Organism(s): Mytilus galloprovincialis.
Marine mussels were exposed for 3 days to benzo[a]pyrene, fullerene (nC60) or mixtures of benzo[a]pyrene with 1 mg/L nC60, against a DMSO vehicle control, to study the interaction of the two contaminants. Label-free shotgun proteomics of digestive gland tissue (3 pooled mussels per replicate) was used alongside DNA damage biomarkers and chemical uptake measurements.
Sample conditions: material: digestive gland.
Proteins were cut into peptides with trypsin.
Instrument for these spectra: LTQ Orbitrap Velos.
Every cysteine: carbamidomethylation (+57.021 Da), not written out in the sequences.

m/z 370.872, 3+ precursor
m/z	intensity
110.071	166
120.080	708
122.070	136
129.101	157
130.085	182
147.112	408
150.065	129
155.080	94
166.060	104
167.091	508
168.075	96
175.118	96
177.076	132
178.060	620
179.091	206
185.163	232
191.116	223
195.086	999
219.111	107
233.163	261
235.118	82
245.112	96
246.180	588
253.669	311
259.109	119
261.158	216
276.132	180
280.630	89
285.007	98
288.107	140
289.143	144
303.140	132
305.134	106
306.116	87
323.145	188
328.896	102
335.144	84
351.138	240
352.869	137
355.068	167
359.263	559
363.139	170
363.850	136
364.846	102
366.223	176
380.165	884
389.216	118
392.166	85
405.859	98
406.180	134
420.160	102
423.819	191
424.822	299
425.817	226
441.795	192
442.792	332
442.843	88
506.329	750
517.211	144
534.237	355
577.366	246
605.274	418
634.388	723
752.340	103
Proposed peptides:
* GHQGPGAFLVK, 99%
Mods: none
Chemical formula: C51H79N15O13
Source protein: Leucyl aminopeptidase (MGAL_10B063438, A0A8B6EFR5)
Order taken from the database: G1-H2
Marked peaks: 110.071 immonium H, 120.080 immonium F, 129.101 y1-H2O, 130.085 y1-NH3, 147.112 y1, 155.080 int(GP), 167.091 a2, 177.076 b2-H2O, 191.116 int(AF-CO), 195.086 b2, 219.111 int(AF), 233.163 int(FL-CO), 246.180 y2, 253.669 y4^2+, 259.109 b6-NH3^2+, 261.158 int(FL), 276.132 int(GAF), 303.140 b7^2+, 305.134 b3-H2O, 306.116 b3-NH3, 323.145 b3, 359.263 y3, 363.139 b4-NH3, 366.223 y7^2+, 380.165 b4, 389.216 int(GAFL), 506.329 y4, 517.211 b6-NH3, 534.237 b6, 577.366 y5, 605.274 b7, 634.388 y6, 752.340 b8